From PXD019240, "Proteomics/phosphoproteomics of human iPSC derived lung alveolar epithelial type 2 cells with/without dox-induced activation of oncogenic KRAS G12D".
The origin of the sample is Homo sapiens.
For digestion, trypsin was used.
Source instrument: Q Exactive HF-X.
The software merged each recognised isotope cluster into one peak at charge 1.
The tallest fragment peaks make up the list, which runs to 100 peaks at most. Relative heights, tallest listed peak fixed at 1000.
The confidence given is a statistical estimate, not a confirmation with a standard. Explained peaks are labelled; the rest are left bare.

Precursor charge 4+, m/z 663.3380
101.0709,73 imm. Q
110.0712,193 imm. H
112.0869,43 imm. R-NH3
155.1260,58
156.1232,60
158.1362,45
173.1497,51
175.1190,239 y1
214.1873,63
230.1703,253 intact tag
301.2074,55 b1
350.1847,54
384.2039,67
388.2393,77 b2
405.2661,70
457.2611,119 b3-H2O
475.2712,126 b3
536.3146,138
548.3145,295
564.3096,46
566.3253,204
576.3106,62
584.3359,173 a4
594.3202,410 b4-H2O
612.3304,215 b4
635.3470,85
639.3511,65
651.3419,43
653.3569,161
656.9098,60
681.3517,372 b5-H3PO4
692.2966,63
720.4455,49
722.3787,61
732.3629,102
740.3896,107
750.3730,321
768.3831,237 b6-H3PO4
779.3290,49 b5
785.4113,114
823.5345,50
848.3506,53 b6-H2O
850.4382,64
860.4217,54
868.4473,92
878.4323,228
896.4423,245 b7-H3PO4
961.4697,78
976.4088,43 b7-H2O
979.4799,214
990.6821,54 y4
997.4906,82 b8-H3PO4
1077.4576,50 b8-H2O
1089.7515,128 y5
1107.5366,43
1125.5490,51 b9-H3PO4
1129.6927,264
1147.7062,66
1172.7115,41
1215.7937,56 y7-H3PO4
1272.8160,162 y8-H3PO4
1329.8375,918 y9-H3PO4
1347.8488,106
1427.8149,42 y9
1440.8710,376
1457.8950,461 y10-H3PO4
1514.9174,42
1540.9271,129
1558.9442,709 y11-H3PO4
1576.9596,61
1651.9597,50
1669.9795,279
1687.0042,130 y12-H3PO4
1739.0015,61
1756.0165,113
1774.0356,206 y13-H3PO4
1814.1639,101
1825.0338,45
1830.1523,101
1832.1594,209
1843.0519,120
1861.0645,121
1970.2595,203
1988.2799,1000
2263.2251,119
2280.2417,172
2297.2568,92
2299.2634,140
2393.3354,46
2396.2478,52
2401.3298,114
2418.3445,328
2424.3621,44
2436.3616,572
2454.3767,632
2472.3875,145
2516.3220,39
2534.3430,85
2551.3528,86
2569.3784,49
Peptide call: (tmt)-ASSHS(ph)SQTQGGGS(ph)VTK(tmt)K(tmt)R (confidence 0.50); else (tmt)-ASS(ph)HSSQTQGGGS(ph)VTK(tmt)K(tmt)R (confidence 0.40); else (tmt)-ASSHSS(ph)QTQGGGS(ph)VTK(tmt)K(tmt)R (confidence 0.05)
Localization is not certain.
Observed mass: 2649.323 Da